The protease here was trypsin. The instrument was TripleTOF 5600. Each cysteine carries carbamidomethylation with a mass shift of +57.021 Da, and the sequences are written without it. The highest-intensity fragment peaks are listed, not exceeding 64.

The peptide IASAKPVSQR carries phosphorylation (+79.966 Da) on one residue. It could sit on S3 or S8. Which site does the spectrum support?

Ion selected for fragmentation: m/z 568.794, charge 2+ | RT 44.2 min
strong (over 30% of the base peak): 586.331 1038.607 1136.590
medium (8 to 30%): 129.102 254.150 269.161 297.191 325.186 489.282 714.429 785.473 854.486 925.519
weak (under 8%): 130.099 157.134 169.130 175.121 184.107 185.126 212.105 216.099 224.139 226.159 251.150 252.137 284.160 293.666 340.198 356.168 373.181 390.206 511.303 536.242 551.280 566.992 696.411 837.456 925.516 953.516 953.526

y5 at 586.331, y6 at 714.429 and y7 at 785.473 can be explained by S3 but not by S8. Site assignment: S3 (IAS[Phospho]AKPVSQR).

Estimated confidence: almost certain
Fragment assignments: a2 = 157.13, y1 = 175.12, b2 = 185.13, int. SQ = 216.10, b3-H3PO4 = 254.15, int. PVS = 284.16, y5++ = 293.67, int. AKP = 297.19, b4-H3PO4 = 325.19, y3-NH3 = 373.18, y3 = 390.21, y4 = 489.28, y5 = 586.33, y6-H2O = 696.41, y6 = 714.43, y7 = 785.47, y8-H3PO4 = 854.49, y9-H3PO4 = 925.52, parent = 1136.59